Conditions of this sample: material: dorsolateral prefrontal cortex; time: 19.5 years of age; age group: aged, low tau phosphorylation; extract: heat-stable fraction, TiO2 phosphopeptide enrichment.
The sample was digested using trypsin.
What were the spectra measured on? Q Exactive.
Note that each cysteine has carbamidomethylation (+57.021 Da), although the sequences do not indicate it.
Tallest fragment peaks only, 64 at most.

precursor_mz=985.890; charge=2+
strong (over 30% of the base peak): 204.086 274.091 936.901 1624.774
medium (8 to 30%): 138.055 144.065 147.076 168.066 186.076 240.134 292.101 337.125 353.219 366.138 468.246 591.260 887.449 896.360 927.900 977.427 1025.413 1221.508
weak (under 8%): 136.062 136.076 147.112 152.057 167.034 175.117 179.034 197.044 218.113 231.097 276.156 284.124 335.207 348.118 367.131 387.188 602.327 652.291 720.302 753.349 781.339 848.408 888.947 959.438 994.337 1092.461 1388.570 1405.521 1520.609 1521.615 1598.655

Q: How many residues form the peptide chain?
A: 16 residues long.

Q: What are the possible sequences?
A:
- (-17.03)-QKLDS(+79.97)DEDEKEGEEEK	99%

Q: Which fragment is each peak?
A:
147.112: y(1)
240.134: b(2)
276.156: y(2)
335.207: b(3)-H2O
353.219: b(3)
387.188: y(3)-H2O
468.246: b(4)
591.260: y(5)
652.291: b(6)-H3PO4
720.302: y(6)
781.339: b(7)-H3PO4
848.408: y(7)
896.360: b(8)-H3PO4
936.901: precursor-H3PO4++
959.438: y(8)-H2O
977.427: y(8)
994.337: b(8)
1025.413: b(9)-H3PO4
1092.461: y(9)
1221.508: y(10)
1520.609: y(13)-H3PO4
1521.615: y(13)-H3PO4 M+1

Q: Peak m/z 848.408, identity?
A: The peak at m/z 848.408 is y(7): the last 7 residues (KEGEEEK), charge 1+.

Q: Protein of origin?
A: Protein IWS1 homolog (IWS1, G7NB48, Macaca mulatta), residues 373 to 388.

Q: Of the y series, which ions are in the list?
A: y1, y2, y5, y6, y7, y8, y9 and y10.